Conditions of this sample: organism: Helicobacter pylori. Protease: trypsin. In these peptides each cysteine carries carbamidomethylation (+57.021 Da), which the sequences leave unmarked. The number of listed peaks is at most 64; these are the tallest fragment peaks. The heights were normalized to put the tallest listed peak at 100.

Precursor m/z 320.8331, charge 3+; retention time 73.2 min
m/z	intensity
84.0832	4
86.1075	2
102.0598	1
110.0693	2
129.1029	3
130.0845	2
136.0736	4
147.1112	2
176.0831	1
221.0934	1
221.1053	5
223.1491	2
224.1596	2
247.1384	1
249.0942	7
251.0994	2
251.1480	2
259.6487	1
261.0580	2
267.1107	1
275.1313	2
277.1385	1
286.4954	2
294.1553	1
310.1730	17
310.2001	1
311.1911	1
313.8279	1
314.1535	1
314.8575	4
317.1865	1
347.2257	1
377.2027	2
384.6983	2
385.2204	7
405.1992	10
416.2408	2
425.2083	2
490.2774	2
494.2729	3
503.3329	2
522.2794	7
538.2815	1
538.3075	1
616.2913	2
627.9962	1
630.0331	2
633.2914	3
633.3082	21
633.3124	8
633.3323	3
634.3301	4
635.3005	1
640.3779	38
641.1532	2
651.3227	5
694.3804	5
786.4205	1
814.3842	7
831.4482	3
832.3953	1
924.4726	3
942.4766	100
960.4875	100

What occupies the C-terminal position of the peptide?
Lysine [K].

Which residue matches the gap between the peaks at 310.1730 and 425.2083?
Spacing 115.0353 -> aspartate (D), residue mass 115.0269.

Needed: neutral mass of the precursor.
The neutral mass is 959.477 Da, from (m/z − 1.00728) × 3.

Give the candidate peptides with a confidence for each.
{"EHRIDYK": "99%"}

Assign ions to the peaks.
960.4875 prec, 310.1730 y2, 405.1992 b3-H2O, 633.3124 b5-H2O, 249.0942 b2-H2O, 814.3842 b6, 651.3227 b5, 694.3804 y5, 136.0736 immonium Y, 129.1029 y1-H2O, 831.4482 y6, 130.0845 y1-NH3, 147.1112 y1, 425.2083 y3, 110.0693 immonium H, 259.6487 b4-H2O 2+, 267.1107 b2, 538.2815 y4

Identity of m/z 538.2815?
The peak at m/z 538.2815 is y4: the last 4 residues (IDYK), charge 1+.